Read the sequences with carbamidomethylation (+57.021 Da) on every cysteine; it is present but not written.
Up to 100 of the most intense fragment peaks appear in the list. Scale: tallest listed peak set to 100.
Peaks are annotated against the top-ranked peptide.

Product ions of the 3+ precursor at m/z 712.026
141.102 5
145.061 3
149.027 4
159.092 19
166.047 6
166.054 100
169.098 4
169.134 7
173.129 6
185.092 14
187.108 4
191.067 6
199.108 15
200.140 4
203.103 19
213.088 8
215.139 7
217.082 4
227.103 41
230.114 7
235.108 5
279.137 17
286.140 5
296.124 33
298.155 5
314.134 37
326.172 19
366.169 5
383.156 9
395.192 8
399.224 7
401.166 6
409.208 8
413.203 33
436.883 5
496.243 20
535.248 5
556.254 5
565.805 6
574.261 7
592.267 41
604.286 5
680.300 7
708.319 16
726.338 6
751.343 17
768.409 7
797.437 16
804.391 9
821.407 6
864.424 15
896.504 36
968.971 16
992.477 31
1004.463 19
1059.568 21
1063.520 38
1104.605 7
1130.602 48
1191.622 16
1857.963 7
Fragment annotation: 166.054 = y1 | 279.137 = y2 | 366.169 = y3 | 592.267 = y5 | 1004.463 = y9 | 797.437 = b7 | 399.224 = b7++ | 896.504 = b8 | 1059.568 = b9 | 1130.602 = b10 | 565.805 = b10++ | 215.139 = y2-CH4SO | 574.261 = y5-H2O | 141.102 = b3-H2O++ | 296.124 = int(SPE-H2O) | 314.134 = int(SPE) | 326.172 = int(PEV) | 401.166 = int(SPES) | 413.203 = int(PEVS)
ID: KLGPCLQVYAPEVSPESIM(ox)
Reliability: strong
Modifications: oxidation on M19; Chemical formula: C94H152N22O30S2; Calculated monoisotopic mass: 2133.0486 Da; Intensity explained: 51%; Bonds covered: 8 of 18; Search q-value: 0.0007; Source protein: Gamma-interferon-inducible lysosomal thiol reductase (Ifi30, Q9ESY9); Residues: 155-173

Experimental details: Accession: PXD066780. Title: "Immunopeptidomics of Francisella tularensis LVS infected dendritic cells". The study identifies MHC class II peptides from Francisella tularensis presented by mouse bone marrow-derived dendritic cells infected with the LVS strain or its dsbA deletion mutant, with lipopolysaccharide-stimulated uninfected cells as controls. It also compares the proteomes of in vitro cultured LVS and LVS dsbA mutant bacteria by label-free quantitation. These peptides were analyzed without prior protease digestion. Acquisition instrument: Q Exactive.